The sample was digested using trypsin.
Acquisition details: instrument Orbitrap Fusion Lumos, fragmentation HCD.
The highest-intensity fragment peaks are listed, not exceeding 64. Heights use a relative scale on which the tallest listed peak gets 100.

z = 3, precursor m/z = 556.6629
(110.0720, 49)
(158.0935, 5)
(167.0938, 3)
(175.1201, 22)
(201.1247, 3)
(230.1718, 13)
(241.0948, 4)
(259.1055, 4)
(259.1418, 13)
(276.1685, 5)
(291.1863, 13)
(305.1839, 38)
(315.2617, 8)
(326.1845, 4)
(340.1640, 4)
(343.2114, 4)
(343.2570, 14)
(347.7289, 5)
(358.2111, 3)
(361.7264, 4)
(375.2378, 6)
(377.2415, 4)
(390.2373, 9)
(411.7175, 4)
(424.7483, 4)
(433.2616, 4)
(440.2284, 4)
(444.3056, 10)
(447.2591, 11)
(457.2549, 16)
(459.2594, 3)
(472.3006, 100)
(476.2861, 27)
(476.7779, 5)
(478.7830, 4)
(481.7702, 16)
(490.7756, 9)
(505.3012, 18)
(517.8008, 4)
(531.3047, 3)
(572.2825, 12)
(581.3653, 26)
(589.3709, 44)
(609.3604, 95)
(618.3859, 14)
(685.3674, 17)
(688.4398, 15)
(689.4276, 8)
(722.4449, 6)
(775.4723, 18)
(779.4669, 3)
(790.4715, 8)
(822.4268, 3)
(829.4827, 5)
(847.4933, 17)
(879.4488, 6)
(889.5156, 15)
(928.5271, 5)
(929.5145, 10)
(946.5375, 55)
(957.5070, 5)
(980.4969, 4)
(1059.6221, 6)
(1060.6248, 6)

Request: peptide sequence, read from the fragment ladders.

Since the precursor at m/z 556.6629 has charge 3+, its neutral mass is 1666.967 Da.

y ions read from the C-terminal end; the starting point is water plus a proton (19.018):
y1 175.1201: +156.1023 = R
y2 276.1685: +101.0484 = T
y3 375.2378: +99.0693 = V
y4 476.2861: +101.0483 = T
y5 589.3709: +113.0848 = L/I
y6 688.4398: +99.0689 = V
y7 775.4723: +87.0325 = S
y8 889.5156: +114.0433 = N
y9 946.5375: +57.0219 = G
y10 1059.6221: +113.0846 = L/I
Remaining mass between the last y ion and MH+: 608.35 = residues left unassigned

The b ions, taken from the N-terminus, build up from a proton (1.007):
b1 343.2570: +342.2497 = L/I with the terminal +229.16
b2 472.3006: +129.0436 = E
b3 609.3604: +137.0598 = H
b4 722.4449: +113.0845 = L/I
b5 779.4669: +57.0220 = G

For the matched peptide, [TMT6plex]-IEHIGNSVITVTR, the calculated mass is 1666.957 Da. Note that the steps do not separate L from I.

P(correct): 0.99
What each peak is:
ion	m/z
H immonium	110.0720
y1-17	158.0935
y1	175.1201
internal-TV	201.1247
intact tag	230.1718
internal-GNS-18	241.0948
internal-GNS	259.1055
y2-17	259.1418
y2	276.1685
b3^2	305.1839
a1	315.2617
b1	343.2570
y3-17	358.2111
b4^2	361.7264
y3	375.2378
b5^2	390.2373
a2	444.3056
b6^2	447.2591
y4-17	459.2594
b2	472.3006
y4	476.2861
b7-18^2	481.7702
b7^2	490.7756
b8-18^2	531.3047
a3	581.3653
y5	589.3709
b3	609.3604
y6	688.4398
b4	722.4449
y7	775.4723
b5	779.4669
y8	889.5156
y9-18	928.5271
y9-17	929.5145
y9	946.5375
y10	1059.6221
y10 iso1	1060.6248